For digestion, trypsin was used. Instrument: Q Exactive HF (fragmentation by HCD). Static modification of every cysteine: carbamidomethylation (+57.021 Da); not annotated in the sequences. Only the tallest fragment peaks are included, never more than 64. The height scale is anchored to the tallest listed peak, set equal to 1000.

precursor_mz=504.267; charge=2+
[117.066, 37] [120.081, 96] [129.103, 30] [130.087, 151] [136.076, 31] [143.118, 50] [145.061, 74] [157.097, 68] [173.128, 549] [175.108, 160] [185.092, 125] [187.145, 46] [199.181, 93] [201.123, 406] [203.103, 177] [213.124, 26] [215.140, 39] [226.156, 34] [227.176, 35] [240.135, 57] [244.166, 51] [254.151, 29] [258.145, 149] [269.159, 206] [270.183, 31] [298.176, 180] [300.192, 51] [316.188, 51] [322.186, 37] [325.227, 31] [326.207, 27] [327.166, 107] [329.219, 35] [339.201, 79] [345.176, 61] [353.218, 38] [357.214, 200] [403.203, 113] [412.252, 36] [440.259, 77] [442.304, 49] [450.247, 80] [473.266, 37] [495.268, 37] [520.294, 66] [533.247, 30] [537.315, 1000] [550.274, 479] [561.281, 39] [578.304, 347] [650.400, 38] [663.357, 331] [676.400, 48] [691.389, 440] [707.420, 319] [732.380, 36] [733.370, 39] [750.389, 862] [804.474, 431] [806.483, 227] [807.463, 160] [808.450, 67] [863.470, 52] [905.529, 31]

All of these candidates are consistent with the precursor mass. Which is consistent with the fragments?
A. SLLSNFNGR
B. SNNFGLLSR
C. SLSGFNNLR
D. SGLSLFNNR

D - SGLSLFNNR. Ion types: b and y; matched: 1 for A, 0 for B, 3 for C and 8 for D.

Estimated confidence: almost certain, 99%
Peak annotations: {"a2": 117.066, "Imm-F": 120.081, "b2": 145.061, "b3-H2O": 240.135, "b3": 258.145, "b4-H2O": 327.166, "b4": 345.176, "y3": 403.203, "y4-NH3": 533.247, "y4": 550.274, "y5": 663.357, "y6-H2O": 732.380, "y6-NH3": 733.370, "y6": 750.389, "y7": 863.470}